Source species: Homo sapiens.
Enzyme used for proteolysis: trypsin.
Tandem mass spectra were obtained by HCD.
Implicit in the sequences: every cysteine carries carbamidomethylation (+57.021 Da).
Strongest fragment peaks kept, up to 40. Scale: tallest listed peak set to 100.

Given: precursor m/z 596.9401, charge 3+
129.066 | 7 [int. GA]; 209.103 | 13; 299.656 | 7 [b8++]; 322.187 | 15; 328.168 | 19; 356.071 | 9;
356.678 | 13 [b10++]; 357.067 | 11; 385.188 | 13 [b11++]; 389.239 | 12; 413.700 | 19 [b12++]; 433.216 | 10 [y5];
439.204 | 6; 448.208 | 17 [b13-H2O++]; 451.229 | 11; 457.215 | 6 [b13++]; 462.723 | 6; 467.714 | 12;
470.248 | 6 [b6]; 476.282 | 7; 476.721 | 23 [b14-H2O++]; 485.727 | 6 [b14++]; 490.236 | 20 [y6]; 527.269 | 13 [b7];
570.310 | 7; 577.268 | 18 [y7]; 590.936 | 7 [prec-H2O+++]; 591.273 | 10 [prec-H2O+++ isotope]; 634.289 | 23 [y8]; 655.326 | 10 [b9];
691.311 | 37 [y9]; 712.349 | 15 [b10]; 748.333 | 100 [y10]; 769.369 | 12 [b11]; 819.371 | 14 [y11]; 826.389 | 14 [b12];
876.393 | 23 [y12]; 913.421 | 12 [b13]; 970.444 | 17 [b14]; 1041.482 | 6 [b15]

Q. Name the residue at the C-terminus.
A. It is arginine (R).

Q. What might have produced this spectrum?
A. RGGGAAGAGGGGSGAGGGSGGSGGR, 0.99

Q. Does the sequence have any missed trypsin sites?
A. 1, on the C-terminal side of R1.

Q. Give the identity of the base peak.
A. m/z: 748.333 | Ion: y10 | Description: the last 10 residues (GGGSGGSGGR), charge 1+

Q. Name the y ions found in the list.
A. y5, y6, y7, y8, y9, y10, y11 and y12.

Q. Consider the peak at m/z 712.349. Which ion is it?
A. For m/z 712.349, the assignment is b10: the first 10 residues (RGGGAAGAGG), charge 1+.